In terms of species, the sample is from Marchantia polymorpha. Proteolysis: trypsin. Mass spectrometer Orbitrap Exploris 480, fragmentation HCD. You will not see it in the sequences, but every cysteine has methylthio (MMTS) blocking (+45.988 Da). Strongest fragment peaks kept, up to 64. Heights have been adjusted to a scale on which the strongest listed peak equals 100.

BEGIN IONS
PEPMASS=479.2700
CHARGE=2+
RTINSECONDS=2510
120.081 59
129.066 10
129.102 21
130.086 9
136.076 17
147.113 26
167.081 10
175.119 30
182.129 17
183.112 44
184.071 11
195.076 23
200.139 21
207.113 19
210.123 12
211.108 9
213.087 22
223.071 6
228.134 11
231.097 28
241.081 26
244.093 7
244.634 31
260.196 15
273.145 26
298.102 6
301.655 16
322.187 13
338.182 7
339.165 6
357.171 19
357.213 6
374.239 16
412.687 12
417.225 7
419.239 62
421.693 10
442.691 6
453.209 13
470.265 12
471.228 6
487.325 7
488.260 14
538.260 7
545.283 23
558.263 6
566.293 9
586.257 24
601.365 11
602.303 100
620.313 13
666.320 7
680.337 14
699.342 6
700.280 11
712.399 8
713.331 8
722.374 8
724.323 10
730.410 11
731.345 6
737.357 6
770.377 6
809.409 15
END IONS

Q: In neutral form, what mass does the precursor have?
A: With 1.00728 as the proton mass, (m/z − 1.00728) × 2 = 956.525 Da.

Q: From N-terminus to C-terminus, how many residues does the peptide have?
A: Its length is 8 residues.

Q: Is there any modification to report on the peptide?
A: No.

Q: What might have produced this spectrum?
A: QVENINLK
Conf.: 99%
Close rivals: none found

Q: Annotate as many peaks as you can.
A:
y(1) 147.113
y(2) 260.196
y(3) 374.239
y(4) 487.325
y(5) 601.365
y(6) 730.410
b(2) 228.134
y(1)-H2O 129.102
y(1)-NH3 130.086
y(3)-NH3 357.213
y(6)-H2O 712.399
b(2)-H2O 210.123
b(2)-NH3 211.108
b(3)-H2O 339.165
b(4)-H2O 453.209
b(5)-H2O 566.293
b(6)-H2O 680.337
a(2) 200.139
prec-H2O²⁺ 470.265